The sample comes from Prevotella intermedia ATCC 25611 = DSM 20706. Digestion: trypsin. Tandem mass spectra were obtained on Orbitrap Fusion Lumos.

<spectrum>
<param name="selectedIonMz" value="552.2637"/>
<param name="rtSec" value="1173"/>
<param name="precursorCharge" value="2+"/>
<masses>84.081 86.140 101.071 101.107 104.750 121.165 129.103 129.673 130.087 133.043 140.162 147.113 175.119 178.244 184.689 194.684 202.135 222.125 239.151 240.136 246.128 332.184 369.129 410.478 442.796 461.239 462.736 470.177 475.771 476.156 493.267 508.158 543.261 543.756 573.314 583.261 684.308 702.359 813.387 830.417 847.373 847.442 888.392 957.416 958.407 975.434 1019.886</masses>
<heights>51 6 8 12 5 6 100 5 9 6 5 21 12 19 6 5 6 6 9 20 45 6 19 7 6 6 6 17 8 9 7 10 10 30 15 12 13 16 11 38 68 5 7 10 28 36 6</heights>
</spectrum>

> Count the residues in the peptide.
The peptide is 8 residues long.

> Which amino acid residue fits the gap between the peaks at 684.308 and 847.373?
The residue matching the gap of 163.065 is tyrosine (Y), residue mass 163.063.

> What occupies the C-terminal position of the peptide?
K, lysine.

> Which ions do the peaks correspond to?
immonium K-17 84.081
immonium Q 101.071
a1 101.107
y1-18 129.103
y1-17 130.087
y1 147.113
b2-18 239.151
b2-17 240.136
y2 369.129
y3 470.177
parent-18^2 543.261
parent-17^2 543.756
y4 583.261
y5 684.308
y6 847.373
b7 957.416
y7-17 958.407
y7 975.434

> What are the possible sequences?
- KQYTLTC(+119.00)K - very likely

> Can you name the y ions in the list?
y1, y2, y3, y4, y5, y6 and y7.

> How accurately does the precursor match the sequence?
The error is -2.0 ppm, given a calculated m/z of 552.2648.